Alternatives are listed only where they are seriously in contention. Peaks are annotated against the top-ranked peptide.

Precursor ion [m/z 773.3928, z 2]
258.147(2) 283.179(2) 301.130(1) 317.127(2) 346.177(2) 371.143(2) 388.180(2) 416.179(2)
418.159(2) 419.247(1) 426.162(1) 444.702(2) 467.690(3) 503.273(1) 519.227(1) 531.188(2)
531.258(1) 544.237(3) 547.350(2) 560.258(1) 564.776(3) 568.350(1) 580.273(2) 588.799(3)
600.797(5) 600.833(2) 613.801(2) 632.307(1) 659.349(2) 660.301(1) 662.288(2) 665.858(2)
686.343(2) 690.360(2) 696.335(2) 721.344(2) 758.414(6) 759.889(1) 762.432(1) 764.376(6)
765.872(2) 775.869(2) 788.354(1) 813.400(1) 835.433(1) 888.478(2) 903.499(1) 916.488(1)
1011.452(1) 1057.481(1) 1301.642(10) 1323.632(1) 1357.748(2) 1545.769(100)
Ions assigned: 758.414 -> y7, 600.797 -> y11²⁺, 1301.642 -> y12, 346.177 -> b3, 531.258 -> b5, 660.301 -> b6, 788.354 -> b7, 564.776 -> b10²⁺, 686.343 -> b13²⁺, 632.307 -> a6, 764.376 -> prec-H2O²⁺, 1545.769 -> prec
Peptide matches:
- MLTGQEQPDKGSVR (secure, 99%)
PTMs: none
Chemical formula: C63H108N20O23S
Calculated monoisotopic mass: 1544.7617 Da
Precursor mass error: +6.0 ppm
Explained intensity: 66%
Backbone bonds with an ion: 7 of 13
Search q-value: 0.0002
Order taken from the database: M1-L2, G4-Q5, P8-K10, G11-V13

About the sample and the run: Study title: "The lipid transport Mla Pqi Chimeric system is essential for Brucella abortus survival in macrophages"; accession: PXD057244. The sample was obtained from Brucella abortus. Experimental condition: material: cell lysate; extract: Strep-tag affinity pull-down of MpcA (MagStrep XT beads). Enzyme: trypsin. The instrument in this experiment was timsTOF Pro.